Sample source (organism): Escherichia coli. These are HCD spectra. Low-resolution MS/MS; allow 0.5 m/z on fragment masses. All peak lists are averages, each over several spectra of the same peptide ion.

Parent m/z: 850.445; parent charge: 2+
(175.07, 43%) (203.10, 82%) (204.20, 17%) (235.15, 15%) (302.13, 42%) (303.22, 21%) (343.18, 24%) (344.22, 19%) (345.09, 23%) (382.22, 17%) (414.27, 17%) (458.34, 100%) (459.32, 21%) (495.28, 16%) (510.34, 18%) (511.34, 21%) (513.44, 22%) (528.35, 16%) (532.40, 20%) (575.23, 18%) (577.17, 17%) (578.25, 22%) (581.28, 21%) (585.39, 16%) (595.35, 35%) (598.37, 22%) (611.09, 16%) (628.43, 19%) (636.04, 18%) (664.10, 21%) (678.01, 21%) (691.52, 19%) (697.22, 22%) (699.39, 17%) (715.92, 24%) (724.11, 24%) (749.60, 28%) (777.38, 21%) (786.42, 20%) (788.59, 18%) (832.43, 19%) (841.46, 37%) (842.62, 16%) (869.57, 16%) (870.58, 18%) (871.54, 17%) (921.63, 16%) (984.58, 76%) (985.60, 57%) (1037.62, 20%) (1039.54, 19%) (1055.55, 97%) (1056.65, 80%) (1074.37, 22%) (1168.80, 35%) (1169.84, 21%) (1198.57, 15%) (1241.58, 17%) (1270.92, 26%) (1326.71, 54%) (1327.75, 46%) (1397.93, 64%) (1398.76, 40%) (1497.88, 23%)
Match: AMVAGTLAN[+0.9840]FQHPTLK 98%
Intensity explained: 36%
Bonds covered: 9 of 15
Protein: Iron-sulfur cluster carrier protein (mrp, P0AF08)
Location: 15-30
Fragment ions: a2 (175.07) | b2 (203.10) | b3 (302.13) | y3-H2O (343.18) | y4 (458.34) | y4 isotope (459.32) | b6-H2O (513.44) | y10++ (585.39) | y5 (595.35) | y11++ (636.04) | y14++ (749.60) | p-H2O++ (841.46) | y7 (870.58) | y8 (985.60) | y9-NH3 (1039.54) | y12 (1327.75) | y13 (1398.76) | y14 (1497.88)